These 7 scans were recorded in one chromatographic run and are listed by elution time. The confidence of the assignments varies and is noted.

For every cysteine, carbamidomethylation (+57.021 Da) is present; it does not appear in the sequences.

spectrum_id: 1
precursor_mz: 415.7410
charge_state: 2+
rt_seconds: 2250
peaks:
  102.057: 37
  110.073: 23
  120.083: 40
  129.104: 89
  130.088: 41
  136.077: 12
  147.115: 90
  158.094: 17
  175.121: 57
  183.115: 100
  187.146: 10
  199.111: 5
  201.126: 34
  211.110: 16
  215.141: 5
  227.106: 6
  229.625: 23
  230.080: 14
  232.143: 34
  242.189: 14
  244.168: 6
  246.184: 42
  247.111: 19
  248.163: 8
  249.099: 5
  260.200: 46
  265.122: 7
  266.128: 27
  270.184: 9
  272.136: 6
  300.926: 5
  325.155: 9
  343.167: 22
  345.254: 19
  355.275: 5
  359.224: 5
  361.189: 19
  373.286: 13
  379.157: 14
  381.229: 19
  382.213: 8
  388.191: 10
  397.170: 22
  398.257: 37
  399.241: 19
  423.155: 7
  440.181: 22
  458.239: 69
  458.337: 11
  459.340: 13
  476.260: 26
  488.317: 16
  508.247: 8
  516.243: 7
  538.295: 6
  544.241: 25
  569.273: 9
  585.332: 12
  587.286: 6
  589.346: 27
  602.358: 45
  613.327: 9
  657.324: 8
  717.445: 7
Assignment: EVNDILK (secure)
Ions assigned: 102.06 is a1; 129.10 is y1-H2O; 130.09 is y1-NH3; 147.12 is y1; 201.13 is a2; 211.11 is b2-H2O; 242.19 is y2-H2O; 260.20 is y2; 325.16 is b3-H2O; 343.17 is b3; 355.28 is y3-H2O; 373.29 is y3; 440.18 is b4-H2O; 488.32 is y4; 585.33 is y5-NH3; 602.36 is y5

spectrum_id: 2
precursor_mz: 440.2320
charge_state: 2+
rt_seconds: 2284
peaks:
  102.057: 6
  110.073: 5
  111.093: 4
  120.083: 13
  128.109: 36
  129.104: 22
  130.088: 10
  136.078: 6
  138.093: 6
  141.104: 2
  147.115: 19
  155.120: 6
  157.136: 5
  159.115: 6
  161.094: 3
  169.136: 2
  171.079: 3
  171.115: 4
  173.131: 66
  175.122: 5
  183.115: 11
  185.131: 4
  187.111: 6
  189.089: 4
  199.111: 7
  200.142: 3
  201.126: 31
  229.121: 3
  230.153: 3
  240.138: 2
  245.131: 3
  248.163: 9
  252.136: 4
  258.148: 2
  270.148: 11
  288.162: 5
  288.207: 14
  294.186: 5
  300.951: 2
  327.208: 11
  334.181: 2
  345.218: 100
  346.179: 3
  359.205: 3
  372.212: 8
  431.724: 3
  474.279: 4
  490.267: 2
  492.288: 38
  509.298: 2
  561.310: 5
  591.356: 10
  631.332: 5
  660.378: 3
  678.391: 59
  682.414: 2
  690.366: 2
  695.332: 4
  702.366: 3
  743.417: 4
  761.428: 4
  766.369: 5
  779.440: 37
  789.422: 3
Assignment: IAMEM(ox)LR (uncertain); alternatively IAM(ox)EMLR (outside chance)
The fragments leave the site open.
Ions assigned for the leading candidate: 102.06 is immonium E; 157.14 is a2; 175.12 is y1; 185.13 is b2; 288.21 is y2; 631.33 is y5-CH4SO; 695.33 is y5; 702.37 is y6-CH4SO; 766.37 is y6
Another precursor seems to contribute: VTSVFPTK [z=2] - 147.12 is y1; 201.13 is b2; 248.16 is y2; 345.22 is y3; 492.29 is y4; 591.36 is y5; 678.39 is y6; 779.44 is y7

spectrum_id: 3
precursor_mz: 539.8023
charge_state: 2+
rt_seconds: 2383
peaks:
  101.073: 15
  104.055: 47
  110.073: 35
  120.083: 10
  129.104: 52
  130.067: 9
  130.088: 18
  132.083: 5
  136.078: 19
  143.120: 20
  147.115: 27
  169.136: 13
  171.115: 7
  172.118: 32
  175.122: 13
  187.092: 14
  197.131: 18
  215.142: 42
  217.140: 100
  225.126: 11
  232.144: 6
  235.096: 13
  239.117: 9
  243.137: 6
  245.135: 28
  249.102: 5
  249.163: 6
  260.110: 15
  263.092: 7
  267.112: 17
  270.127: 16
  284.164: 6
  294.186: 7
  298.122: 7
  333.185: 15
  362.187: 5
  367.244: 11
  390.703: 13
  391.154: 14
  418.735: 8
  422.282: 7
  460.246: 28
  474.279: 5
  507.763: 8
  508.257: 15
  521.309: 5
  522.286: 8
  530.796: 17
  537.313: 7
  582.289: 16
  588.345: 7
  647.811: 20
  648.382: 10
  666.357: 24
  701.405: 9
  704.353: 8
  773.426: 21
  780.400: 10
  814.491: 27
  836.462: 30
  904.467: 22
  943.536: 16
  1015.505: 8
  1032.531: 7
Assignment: ELGIEDKFK (secure)
Ions assigned: 120.08 is immonium F; 129.10 is y1-H2O; 130.09 is y1-NH3; 147.12 is y1; 215.14 is a2; 225.13 is b2-H2O; 243.14 is b2; 294.19 is y2; 418.74 is y7^2; 422.28 is y3; 530.80 is precursor-H2O^2; 537.31 is y4; 666.36 is y5; 836.46 is y7

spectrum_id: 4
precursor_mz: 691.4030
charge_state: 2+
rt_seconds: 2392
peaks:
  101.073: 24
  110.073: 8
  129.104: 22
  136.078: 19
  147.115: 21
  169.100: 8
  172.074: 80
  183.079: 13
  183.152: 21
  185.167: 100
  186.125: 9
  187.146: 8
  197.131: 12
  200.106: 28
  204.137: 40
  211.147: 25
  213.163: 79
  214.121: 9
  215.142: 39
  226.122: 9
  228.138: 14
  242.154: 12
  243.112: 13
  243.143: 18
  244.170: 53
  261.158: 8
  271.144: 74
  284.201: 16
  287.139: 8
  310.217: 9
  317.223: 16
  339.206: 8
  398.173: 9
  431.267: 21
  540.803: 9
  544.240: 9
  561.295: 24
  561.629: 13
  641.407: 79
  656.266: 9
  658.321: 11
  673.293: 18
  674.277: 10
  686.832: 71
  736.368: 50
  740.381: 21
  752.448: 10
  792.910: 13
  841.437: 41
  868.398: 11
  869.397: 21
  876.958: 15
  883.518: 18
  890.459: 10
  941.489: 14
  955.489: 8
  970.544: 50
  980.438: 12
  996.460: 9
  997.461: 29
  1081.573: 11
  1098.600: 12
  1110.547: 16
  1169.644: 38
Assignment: LVAQSNQPLNLGK (secure)
Ions assigned: 101.07 is immonium Q; 129.10 is y1-H2O; 147.12 is y1; 185.17 is a2; 186.13 is y2-H2O; 204.14 is y2; 213.16 is b2; 284.20 is b3; 287.14 is int. AQS; 317.22 is y3; 339.21 is int. QPL; 431.27 is y4; 540.80 is y10-H2O^2; 641.41 is y6; 752.45 is y7-NH3; 883.52 is y8; 970.54 is y9; 1081.57 is y10-NH3; 1098.60 is y10; 1169.64 is y11

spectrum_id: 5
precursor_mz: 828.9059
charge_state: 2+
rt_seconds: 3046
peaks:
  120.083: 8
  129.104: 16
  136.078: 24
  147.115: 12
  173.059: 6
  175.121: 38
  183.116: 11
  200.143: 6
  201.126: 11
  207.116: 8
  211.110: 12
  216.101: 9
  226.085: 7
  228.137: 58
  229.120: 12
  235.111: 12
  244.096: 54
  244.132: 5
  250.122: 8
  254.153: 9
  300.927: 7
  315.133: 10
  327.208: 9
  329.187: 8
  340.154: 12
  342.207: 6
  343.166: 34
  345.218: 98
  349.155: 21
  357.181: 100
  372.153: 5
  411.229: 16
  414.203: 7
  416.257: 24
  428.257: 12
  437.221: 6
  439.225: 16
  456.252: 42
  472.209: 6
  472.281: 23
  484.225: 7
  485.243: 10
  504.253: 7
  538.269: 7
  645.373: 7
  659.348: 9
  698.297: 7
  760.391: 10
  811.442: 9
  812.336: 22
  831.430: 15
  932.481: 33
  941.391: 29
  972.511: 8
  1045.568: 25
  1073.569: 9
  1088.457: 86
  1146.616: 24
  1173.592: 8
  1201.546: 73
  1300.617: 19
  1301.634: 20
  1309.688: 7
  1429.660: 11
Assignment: INEVIFENCTFDR (probable)
Ions assigned: 120.08 is immonium F; 175.12 is y1; 200.14 is a2; 201.13 is int. EV-CO; 211.11 is b2-NH3; 216.10 is int. NE-CO; 226.09 is int. NE-H2O; 228.14 is b2; 229.12 is int. EV; 244.10 is int. NE; 329.19 is a3; 340.15 is b3-NH3; 342.21 is int. EVI; 343.17 is int. NEV; 357.18 is b3; 428.26 is a4; 437.22 is y3; 439.23 is b4-NH3; 456.25 is b4; 504.25 is int. IFEN; 538.27 is y4; 698.30 is y5; 941.39 is y7; 1088.46 is y8; 1201.55 is y9; 1300.62 is y10; 1429.66 is y11
Another precursor seems to contribute: YANYTLTADEVLER [z=2] - 235.11 is b2; 349.16 is b3; 760.39 is y6; 831.43 is y7; 932.48 is y8; 1045.57 is y9; 1146.62 is y10; 1309.69 is y11

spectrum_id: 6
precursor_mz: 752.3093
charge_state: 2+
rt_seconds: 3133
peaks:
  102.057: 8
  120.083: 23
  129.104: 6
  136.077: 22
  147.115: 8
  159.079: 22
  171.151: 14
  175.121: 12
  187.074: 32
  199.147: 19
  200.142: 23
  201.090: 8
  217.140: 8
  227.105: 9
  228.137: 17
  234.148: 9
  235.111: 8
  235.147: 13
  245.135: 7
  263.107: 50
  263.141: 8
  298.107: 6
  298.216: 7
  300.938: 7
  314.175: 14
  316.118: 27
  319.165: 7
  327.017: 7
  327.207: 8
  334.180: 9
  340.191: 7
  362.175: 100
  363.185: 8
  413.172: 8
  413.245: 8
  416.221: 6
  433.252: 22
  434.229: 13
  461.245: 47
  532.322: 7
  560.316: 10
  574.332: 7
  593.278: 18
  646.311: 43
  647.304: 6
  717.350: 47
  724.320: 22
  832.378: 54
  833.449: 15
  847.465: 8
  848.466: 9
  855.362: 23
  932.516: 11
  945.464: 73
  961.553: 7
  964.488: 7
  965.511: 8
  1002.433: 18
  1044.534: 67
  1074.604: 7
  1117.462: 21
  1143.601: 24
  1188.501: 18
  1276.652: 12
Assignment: DAEADFMMSEAMR (secure)
Ions assigned: 102.06 is immonium E; 120.08 is immonium F; 159.08 is a2; 175.12 is y1; 187.07 is b2; 298.11 is b3-H2O; 316.12 is b3; 593.28 is y5; 724.32 is y6; 855.36 is y7; 1002.43 is y8; 1117.46 is y9; 1188.50 is y10
Another precursor seems to contribute: FDVVVLDAPDAESK [z=2] - 147.12 is y1; 234.15 is y2; 263.11 is b2; 362.18 is b3; 434.23 is y4; 461.25 is b4; 560.32 is b5; 646.31 is y6; 717.35 is y7; 832.38 is y8; 945.46 is y9; 1044.53 is y10; 1143.60 is y11

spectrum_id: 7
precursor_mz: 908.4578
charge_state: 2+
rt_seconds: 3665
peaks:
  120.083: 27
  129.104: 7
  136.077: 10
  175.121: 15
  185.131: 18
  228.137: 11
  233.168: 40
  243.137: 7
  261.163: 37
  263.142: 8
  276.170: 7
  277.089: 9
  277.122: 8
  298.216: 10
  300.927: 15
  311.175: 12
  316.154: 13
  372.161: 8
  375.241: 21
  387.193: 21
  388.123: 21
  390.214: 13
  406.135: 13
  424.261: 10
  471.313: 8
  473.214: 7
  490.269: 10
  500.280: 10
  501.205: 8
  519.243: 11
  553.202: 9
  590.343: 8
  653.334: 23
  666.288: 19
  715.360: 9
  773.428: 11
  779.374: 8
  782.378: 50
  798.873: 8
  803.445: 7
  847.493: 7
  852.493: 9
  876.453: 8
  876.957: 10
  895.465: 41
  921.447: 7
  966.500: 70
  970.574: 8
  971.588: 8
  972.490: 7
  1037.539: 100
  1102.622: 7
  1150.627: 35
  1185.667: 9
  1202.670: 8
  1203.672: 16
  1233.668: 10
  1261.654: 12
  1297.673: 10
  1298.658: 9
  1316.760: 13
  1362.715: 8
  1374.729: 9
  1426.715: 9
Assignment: LFEEM(ox)IAAIEYDVTR (secure)
Ions assigned: 120.08 is immonium F; 136.08 is immonium Y; 175.12 is y1; 185.13 is int. IA; 233.17 is a2; 243.14 is int. IE; 261.16 is b2; 276.17 is y2; 277.09 is int. EM(ox); 277.12 is int. FE; 316.15 is int. DVT; 375.24 is y3; 388.12 is int. EEM(ox)-H2O; 406.14 is int. EEM(ox); 490.27 is y4; 553.20 is int. FEEM(ox); 653.33 is y5; 666.29 is b5; 779.37 is b6; 782.38 is y6; 876.45 is precursor-CH4SO^2; 876.96 is precursor-CH4SO^2+i; 895.47 is y7; 921.45 is b8; 966.50 is y8; 1037.54 is y9; 1150.63 is y10; 1233.67 is y11-CH4SO; 1297.67 is y11; 1362.72 is y12-CH4SO; 1426.72 is y12

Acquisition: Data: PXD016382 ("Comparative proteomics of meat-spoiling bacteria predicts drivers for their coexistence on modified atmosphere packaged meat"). The sample: material: bacterial cells; medium: meat simulation medium; time: exponential growth phase. Digestion protease: trypsin. Mass spectrometer Q Exactive HF-X, fragmentation HCD.